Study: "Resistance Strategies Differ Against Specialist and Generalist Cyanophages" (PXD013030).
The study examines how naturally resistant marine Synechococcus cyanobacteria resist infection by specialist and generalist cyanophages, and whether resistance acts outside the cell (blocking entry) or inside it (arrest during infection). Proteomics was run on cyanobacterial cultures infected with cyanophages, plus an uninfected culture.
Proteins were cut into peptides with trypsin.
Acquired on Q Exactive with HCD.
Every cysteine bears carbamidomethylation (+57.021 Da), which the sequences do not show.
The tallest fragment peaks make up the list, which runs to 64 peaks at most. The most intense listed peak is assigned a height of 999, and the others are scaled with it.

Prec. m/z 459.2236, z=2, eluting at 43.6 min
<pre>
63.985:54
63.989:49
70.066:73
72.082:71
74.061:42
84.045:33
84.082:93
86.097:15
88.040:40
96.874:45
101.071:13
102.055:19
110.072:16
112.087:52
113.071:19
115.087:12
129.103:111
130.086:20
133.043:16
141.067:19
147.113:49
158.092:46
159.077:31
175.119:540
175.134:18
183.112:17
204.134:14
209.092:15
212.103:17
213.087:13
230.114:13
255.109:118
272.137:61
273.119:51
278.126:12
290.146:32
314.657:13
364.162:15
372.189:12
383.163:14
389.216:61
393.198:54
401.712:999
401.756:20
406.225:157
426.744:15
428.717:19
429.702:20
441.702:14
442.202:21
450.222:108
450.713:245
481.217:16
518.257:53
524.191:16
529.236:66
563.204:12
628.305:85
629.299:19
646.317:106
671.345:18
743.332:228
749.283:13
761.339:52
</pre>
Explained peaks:
y1 +R: 175.119
y2 +D: 290.146
y3 +V: 389.216
y4 +E: 518.257
y5 +Q: 646.317
y6^2 +R: 401.712
b2 +DR: 272.137
b4 +QE: 529.236
b5 +V: 628.305
b5^2: 314.657
b6 +D: 743.332
y1-17: 158.092
y2-17: 273.119
y3-17: 372.189
y6-17^2: 393.198
b2-17: 255.109
a1: 88.040
p-18^2: 450.222
p-17^2: 450.713
imm. V: 72.082
imm. E-18: 84.045
imm. Q: 101.071
imm. E: 102.055
imm. R-17: 112.087
Interpretation: DRQEVDR 0.90
PTMs: none | Formula: C35H60N14O15 | Monoisotopic mass: 916.4363 Da | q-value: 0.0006 | Order taken from the database: none